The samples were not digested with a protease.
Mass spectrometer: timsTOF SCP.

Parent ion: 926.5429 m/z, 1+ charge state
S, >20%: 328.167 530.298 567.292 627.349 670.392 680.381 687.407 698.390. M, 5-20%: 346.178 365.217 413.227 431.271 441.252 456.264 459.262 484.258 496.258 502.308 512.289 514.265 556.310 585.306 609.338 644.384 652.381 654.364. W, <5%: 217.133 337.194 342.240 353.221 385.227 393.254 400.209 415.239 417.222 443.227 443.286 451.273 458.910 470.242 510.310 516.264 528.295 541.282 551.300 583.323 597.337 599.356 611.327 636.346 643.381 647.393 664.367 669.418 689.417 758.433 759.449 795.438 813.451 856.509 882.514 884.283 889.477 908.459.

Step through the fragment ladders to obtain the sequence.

For the precursor at m/z 926.5429 in charge state 1+, the neutral mass is 925.536 Da.

y ladder, read from the C-terminal end, beginning with water plus a proton (19.018):
y ion 342.240: +323.222 = a gap, not read here
y ion 443.286: +101.046 = T
y ion 687.407: +244.121 = perhaps F + P, or L/I + M (order unknown)
y ion 758.433: +71.026 = A
Between the last y ion and the whole peptide (MH+): 168.11 = a gap, not read here

In the b series, reading runs from the N-terminus and begins at a proton (1.007):
b ion 337.194: +336.187 = a gap, not read here
b ion 484.258: +147.064 = F
b ion 585.306: +101.048 = T
b ion 698.390: +113.084 = L/I
b ion 795.438: +97.048 = P
How far from the last b ion to MH+ minus water? 113.09 = L/I

Given the precursor mass, the b ion at 337.194 and the y ion at 687.407 break bonds that are 97.05 apart: P

From these steps alone: <168.11>APFTLPL. Each L may be isoleucine.

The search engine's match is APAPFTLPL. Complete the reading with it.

AP accounts for the 168.11 gap (calc. 168.090).
Total: 925.527 Da calculated, 925.536 Da from the precursor.

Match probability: 99%
Peak labels:
  328.167 internal-PFT-18
  337.194 b4
  342.240 y3
  346.178 internal-PFT
  443.286 y4
  456.264 a5
  459.262 internal-PFTL
  484.258 b5
  514.265 internal-PAPFT
  556.310 internal-PFTLP
  567.292 b6-18
  585.306 b6
  627.349 internal-PAPFTL
  669.418 y6-18
  670.392 a7
  680.381 b7-18
  687.407 y6
  698.390 b7
  758.433 y7
  795.438 b8